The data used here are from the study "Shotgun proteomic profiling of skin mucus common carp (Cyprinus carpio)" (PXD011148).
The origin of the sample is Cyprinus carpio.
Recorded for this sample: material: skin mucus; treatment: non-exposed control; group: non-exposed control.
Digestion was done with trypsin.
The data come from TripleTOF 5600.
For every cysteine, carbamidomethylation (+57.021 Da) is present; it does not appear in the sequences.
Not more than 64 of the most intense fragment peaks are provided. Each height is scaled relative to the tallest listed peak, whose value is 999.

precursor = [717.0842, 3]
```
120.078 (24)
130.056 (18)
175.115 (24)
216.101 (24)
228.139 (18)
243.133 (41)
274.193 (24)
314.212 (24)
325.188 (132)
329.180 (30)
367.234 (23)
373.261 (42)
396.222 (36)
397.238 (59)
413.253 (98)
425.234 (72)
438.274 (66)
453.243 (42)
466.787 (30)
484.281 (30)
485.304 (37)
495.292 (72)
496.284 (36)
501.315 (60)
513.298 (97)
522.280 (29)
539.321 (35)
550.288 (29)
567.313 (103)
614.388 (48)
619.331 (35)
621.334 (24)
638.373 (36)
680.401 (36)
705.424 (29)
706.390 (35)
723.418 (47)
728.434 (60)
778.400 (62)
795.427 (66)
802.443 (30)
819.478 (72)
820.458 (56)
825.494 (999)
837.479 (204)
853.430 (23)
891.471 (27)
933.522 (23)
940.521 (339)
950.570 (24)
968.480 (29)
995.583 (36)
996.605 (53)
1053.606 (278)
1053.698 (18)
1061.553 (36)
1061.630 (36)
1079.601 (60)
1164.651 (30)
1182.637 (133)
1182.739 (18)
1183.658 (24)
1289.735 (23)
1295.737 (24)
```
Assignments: none
Call: not identified
Observed mass: 2148.231 Da